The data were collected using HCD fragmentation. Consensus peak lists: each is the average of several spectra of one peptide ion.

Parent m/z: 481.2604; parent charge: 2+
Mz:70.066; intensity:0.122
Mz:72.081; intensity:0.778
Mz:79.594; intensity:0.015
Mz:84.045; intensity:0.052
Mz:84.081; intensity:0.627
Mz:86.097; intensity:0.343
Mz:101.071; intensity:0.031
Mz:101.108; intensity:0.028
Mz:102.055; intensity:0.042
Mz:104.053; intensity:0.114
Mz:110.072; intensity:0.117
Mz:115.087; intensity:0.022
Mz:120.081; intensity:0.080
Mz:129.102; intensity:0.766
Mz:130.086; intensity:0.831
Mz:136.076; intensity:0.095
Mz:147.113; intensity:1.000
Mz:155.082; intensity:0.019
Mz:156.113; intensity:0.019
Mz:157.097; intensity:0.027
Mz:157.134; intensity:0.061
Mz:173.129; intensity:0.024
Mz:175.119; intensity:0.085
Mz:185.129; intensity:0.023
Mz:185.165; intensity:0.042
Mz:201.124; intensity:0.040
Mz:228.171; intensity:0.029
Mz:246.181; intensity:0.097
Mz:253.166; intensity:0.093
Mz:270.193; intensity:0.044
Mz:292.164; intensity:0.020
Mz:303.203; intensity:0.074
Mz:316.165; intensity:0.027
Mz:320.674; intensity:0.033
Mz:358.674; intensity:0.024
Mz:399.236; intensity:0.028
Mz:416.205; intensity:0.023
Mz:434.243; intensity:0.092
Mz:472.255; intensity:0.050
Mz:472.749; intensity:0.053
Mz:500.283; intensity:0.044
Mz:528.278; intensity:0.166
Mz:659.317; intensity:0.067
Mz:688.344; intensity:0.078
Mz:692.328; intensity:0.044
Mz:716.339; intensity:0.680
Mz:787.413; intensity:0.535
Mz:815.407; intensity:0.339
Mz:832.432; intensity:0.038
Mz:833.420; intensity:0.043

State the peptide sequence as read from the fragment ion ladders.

The neutral mass of the precursor (m/z 481.2604, 2+) is 960.506 Da.

The y-ion series, read from the C-terminus, with a start of 19.018 (water plus a proton):
y1 147.113: +128.095 = K
y2 246.181: +99.068 = V
y3 303.203: +57.022 = G
y4 434.243: +131.040 = M
y6 692.328: +258.085 = possibly E + E
Gap from the last y ion to MH+: 269.19 = perhaps L/I + R (order unknown)

b ions: N-terminus first, starting mass one proton (1.007):
b2 270.193: +269.186 = perhaps L/I + R (order unknown)
b3 399.236: +129.043 = E
b4 528.278: +129.042 = E
b5 659.317: +131.039 = M
b6 716.339: +57.022 = G
b7 815.407: +99.068 = V
Going from the last b ion to the whole peptide (MH+ minus water): 128.10 = K

So far the sequence reads <gap 269.186>EEMGVK, with masses in place of the unread parts.

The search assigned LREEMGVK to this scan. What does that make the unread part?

The gap of 269.186 is LR, calculated 269.185.
The peptide's calculated mass is 960.506 Da.

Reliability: 0.99
Assigned peaks:
  147.113 y1
  130.086 y1-NH3
  72.081 immonium V
  129.102 y1-H2O
  716.339 b6
  84.081 immonium K-NH3
  787.413 a7
  86.097 immonium L/I
  815.407 b7
  528.278 b4
  104.053 immonium M
  246.181 y2
  253.166 b2-NH3
  434.243 y4
  688.344 a6
  303.203 y3
  659.317 b5
  472.749 prec-NH3++
  84.045 immonium E-H2O
  472.255 prec-H2O++
  692.328 y6
  500.283 a4
  270.193 b2
  102.055 immonium E
  228.171 y2-H2O
  101.108 immonium K
  399.236 b3
  157.097 int(GV)
  358.674 b6++
  416.205 y7-NH3++